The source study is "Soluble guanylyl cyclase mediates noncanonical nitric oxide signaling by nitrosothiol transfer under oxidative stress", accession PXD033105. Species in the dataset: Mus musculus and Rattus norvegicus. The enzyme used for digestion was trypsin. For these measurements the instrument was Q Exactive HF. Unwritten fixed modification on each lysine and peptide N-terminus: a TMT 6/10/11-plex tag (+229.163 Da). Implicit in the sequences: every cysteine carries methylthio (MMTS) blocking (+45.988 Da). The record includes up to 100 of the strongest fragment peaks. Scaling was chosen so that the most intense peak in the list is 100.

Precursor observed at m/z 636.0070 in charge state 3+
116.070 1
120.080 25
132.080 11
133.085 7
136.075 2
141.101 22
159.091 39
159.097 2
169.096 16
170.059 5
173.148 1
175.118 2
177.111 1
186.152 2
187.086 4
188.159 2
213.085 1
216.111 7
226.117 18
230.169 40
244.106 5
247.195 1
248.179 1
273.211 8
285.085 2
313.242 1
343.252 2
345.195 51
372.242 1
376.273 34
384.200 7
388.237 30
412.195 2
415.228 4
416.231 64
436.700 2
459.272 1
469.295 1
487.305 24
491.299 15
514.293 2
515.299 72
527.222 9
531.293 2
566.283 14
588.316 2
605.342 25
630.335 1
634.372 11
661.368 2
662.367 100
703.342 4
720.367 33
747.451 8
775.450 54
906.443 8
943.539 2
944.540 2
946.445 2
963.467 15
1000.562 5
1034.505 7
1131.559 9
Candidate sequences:
1. DAVFIPAGWDNDK	99%
Modified residues: only the fixed ones; Chemical formula: C82[13C]8H134N18[15N]2O25; Calculated mass: 1905.0038 Da; Error: -2.4 ppm; Bonds covered: 12 of 12; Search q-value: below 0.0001; Observed mass: 1904.999 Da; Order not fixed by the main ion series: none
Assignments: 662.37 [b4], 515.30 [b3], 416.23 [b2], 775.45 [b5], 345.20 [b1], 230.17 [cleaved tag], 159.09 [Imm-W], 376.27 [y1], 720.37 [y4], 388.24 [a2], 605.34 [y3], 120.08 [Imm-F], 487.31 [a3], 141.10 [int(PA-CO)], 226.12 [int(PAG)], 169.10 [int(PA)], 963.47 [y6], 491.30 [y2], 566.28 [y8++], 634.37 [a4], 1131.56 [y8], 527.22 [int(PAGWD)], 747.45 [a5], 906.44 [y5], 216.11 [int(GW-CO)], 1034.51 [y7], 244.11 [int(GW)], 1000.56 [b8], 703.34 [y4-NH3], 944.54 [b7 isotope], 412.20 [int(PAGW)], 943.54 [b7], 588.32 [y3-NH3], 946.45 [y6-NH3], 630.34 [p-NH3+++]